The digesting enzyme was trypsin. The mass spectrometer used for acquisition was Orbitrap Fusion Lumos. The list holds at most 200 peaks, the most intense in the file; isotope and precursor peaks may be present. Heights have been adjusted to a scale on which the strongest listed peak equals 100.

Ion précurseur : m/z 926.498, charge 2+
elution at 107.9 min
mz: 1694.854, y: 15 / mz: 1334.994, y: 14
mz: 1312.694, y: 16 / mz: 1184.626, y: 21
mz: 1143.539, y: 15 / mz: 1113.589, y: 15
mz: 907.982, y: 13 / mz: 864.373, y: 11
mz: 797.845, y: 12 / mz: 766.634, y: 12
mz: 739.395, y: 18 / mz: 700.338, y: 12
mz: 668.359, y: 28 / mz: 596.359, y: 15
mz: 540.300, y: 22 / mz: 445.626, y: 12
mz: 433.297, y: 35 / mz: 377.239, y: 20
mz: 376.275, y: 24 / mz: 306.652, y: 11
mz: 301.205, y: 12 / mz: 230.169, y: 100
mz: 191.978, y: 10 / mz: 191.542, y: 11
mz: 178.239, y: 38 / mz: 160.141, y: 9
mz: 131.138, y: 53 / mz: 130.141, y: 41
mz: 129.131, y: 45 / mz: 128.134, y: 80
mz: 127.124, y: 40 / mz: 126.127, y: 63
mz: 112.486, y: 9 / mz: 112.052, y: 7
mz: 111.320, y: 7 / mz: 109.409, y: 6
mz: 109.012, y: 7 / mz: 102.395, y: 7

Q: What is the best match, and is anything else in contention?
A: [TMT6plex]-FYQASTSELYGK[TMT6plex]
Certainty: near certain, 99%

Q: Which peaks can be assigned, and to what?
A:
126.127  reporter ion
127.124  reporter ion
128.134  reporter ion
129.131  reporter ion
130.141  reporter ion
131.138  reporter ion
230.169  tag ion
376.275  y1
377.239  b1
433.297  y2
540.300  b2
596.359  y3
668.359  b3
739.395  b4
1113.589  y8
1143.539  b8
1184.626  y9
1312.694  y10

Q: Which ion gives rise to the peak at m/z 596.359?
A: m/z 596.359: y3, the last 3 residues (YGK), charge 1+.

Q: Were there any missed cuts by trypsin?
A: No missed sites.

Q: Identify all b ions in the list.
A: b1, b2, b3, b4 and b8.